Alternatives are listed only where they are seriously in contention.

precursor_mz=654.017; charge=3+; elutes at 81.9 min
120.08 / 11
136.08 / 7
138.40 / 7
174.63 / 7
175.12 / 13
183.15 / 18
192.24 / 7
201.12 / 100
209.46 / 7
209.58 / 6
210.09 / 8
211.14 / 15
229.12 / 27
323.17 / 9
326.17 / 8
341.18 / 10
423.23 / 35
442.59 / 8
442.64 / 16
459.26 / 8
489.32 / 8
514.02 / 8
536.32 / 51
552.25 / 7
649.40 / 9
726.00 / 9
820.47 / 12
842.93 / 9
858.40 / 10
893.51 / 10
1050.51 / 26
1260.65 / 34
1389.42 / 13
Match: DILGTSIPLDDGNLLFTR (90%)
Molecular formula: C87H142N22O29
Calculated mass: 1959.0313 Da
Share of listed intensity explained: 67%
Bonds covered: 8 of 17
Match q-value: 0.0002
From protein: DNA-directed RNA polymerase subunit beta' (rpoC, A0AA87NRH8)
Location: 924-941
Peak assignments:
ion	m/z
y1	175.12
y3	423.23
y4	536.32
y5	649.40
y7	820.47
y9	1050.51
y11	1260.65
b2	229.12
a2	201.12
internal IP-CO	183.15
internal IP	211.14
internal PLD	326.17
imm. F	120.08

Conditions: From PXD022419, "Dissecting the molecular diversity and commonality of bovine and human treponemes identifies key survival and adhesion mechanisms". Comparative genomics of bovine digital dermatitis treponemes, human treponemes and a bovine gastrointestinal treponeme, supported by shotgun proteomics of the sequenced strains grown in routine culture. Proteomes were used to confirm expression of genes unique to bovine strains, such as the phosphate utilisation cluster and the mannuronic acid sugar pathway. The sample: material: cell pellet. Proteins were proteolysed with trypsin. Instrument = Q Exactive.